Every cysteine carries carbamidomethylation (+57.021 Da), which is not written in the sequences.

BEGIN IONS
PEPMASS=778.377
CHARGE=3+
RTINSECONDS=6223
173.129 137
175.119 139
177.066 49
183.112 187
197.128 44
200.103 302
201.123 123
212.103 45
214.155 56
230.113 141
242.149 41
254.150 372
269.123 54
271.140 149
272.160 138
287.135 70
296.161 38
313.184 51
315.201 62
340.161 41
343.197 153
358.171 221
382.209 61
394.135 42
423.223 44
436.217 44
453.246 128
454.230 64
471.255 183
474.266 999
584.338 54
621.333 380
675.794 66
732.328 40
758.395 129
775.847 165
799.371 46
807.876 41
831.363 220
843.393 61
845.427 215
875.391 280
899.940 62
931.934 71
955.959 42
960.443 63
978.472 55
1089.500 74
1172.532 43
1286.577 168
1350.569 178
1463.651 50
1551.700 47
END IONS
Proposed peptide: ISAAQIAQSINM(+15.99)EDSHFPTTR, firm, 99%
Modifications: oxidation on M12 | Formula: C98H157N29O35S | Matched intensity: 92% | Backbone bonds with an ion: 15 of 20 | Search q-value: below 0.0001 | Source protein: Aromatic amino acid beta-eliminating lyase/threonine aldolase domain-containing protein (CHLRE_10g423550v5, A8ICF1) | Species: Chlamydomonas reinhardtii | Neutral mass: 2332.109 Da | Order taken from the database: I1-S2, A7-Q8, N11-M12, P18-T20
Peak assignments: 173.13 -> a2 | 175.12 -> y1 | 183.11 -> b2-H2O | 200.10 -> int(AQ) | 201.12 -> b2 | 212.10 -> int(SAA-H2O) | 214.16 -> int(QI-CO) | 230.11 -> int(SAA) | 242.15 -> int(QI) | 254.15 -> b3-H2O | 269.12 -> int(AQS-H2O) | 271.14 -> int(AAQ) | 272.16 -> b3 | 287.14 -> int(AQS) | 313.18 -> int(AQI) | 315.20 -> a4 | 343.20 -> b4 | 358.17 -> int(SAAQ) | 423.22 -> y7 2+ | 453.25 -> b5-H2O | 454.23 -> b5-NH3 | 471.26 -> b5 | 474.27 -> y4 | 584.34 -> b6 | 621.33 -> y5 | 675.79 -> y11 2+ | 732.33 -> y12 2+ | 758.40 -> y6 | 775.85 -> y13 2+ | 831.36 -> y14-NH3 2+ | 843.39 -> y15-CH4SO 2+ | 845.43 -> y7 | 875.39 -> y15 2+ | 899.94 -> y16-CH4SO 2+ | 931.93 -> y16 2+ | 960.44 -> y8 | 1089.50 -> y9 | 1172.53 -> y10-CH4SO | 1286.58 -> y11-CH4SO | 1350.57 -> y11 | 1463.65 -> y12

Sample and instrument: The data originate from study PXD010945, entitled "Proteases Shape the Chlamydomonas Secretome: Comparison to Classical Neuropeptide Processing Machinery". Species: Chlamydomonas reinhardtii. Recorded for this sample: material: soluble secretome of mating gametes; extract: SDS-PAGE gel slice, tryptic digest. Digestion of the proteins employed trypsin. The mass spectrometer was Orbitrap Fusion.